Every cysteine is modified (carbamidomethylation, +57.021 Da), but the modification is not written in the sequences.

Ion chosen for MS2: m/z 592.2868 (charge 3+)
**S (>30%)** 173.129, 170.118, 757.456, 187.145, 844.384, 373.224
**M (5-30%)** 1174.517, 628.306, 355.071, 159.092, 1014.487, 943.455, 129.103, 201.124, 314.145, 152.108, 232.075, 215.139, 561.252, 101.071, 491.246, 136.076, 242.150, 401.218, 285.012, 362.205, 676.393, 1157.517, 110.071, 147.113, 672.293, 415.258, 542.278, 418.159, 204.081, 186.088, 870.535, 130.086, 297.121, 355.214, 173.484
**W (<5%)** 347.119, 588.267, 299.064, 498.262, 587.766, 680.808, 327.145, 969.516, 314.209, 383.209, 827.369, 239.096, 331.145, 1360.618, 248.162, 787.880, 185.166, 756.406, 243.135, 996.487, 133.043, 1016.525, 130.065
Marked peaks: 147.113 is y1; 248.162 is y2; 362.205 is y3; 491.246 is y4; 628.306 is y5; 844.384 is y7; 943.455 is y8; 1014.487 is y9; 1174.517 is y10; 587.766 is y10++; 1360.618 is y11; 680.808 is y11++; 787.880 is y12++; 201.124 is b2; 415.258 is b3; 129.103 is y1-H2O; 130.086 is y1-NH3; 827.369 is y7-NH3; 996.487 is y9-H2O; 1157.517 is y10-NH3; 672.293 is y11-NH3++; 173.129 is a2; 204.081 is internal-CA-CO; 232.075 is internal-CA; 314.209 is internal-VK[hydroxyisobutyryl]; 331.145 is internal-CAV; 347.119 is internal-WC; 373.224 is internal-K[hydroxyisobutyryl]W-CO; 401.218 is internal-K[hydroxyisobutyryl]W; 418.159 is internal-WCA; 561.252 is internal-K[hydroxyisobutyryl]WC; 110.071 is imm. H; 133.043 is imm. C(cam); 159.092 is imm. W; 588.267 is y10++ M+1
Proposed peptides:
* TVK[hydroxyisobutyryl]WCAVSEHENTK (highly likely, 90%)
Calculated monoisotopic mass: 1773.8356 Da | Order not shown by the fragments: T1-V2, S8-E9

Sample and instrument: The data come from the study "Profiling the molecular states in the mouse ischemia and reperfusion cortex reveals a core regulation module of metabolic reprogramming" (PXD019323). organism=Mus musculus. Brain tissue lysed in 8 M urea, reduced, alkylated, trypsin digested; lactylpeptides enriched with pan anti-lactyllysine antibody beads; nanoLC (EASY-nLC 1000, 15 cm C18) on Q Exactive Plus, DDA top 12. The proteins were cleaved with trypsin. Fragmentation was carried out by HCD, with Q Exactive Plus as the instrument.